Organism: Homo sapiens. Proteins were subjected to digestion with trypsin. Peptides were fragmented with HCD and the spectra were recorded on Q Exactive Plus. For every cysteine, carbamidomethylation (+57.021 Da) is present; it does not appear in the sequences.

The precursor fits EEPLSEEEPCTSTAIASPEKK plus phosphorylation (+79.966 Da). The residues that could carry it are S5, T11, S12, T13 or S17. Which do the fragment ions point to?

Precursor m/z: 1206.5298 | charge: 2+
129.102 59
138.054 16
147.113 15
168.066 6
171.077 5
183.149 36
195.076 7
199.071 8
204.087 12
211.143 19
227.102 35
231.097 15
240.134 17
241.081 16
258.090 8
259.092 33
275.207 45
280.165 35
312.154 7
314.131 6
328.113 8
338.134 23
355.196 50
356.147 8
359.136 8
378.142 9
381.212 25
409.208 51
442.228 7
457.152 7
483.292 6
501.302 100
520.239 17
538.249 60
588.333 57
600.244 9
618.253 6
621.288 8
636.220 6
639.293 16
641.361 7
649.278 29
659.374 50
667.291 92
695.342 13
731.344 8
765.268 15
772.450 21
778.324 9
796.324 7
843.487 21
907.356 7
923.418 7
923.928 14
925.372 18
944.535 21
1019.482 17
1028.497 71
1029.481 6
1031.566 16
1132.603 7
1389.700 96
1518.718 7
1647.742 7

Agreement with y13^2 at 695.342, b6 at 765.268 and y13 at 1389.700 is found for S5 but not for T11. Evidence: b6 at 765.268, y10 at 1031.566 and y13 at 1389.700. Fits S5. Does not fit S12. On the basis of y9 at 944.535, y10 at 1031.566 and y13 at 1389.700, the site that fits is S5, not T13. The site of modification is S5; the peptide is EEPLS[Phospho]EEEPCTSTAIASPEKK.

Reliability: confident, 99%
Ion assignments: 147.113 y1, 275.207 y2, 501.302 y4, 588.333 y5, 659.374 y6, 772.450 y7, 843.487 y8, 944.535 y9, 1031.566 y10, 1132.603 y11, 1389.700 y13, 695.342 y13^2, 1518.718 y14, 259.092 b2, 356.147 b3, 636.220 b5, 765.268 b6, 129.102 y1-18, 483.292 y4-18, 641.361 y6-18, 923.418 y17-98^2, 1028.497 y19-98^2, 241.081 b2-18, 338.134 b3-18, 538.249 b5-98, 667.291 b6-98, 796.324 b7-98, 925.372 b8-98, 231.097 a2, 183.149 internal-PL-28, 211.143 internal-PL, 227.102 internal-EP, 258.090 internal-PC, 314.131 internal-SPE, 355.196 internal-PEK, 359.136 internal-PCT, 378.142 internal-PLS[Phospho], 442.228 internal-SPEK, 618.253 internal-PCTSTA, 923.928 y17-98^2 M+1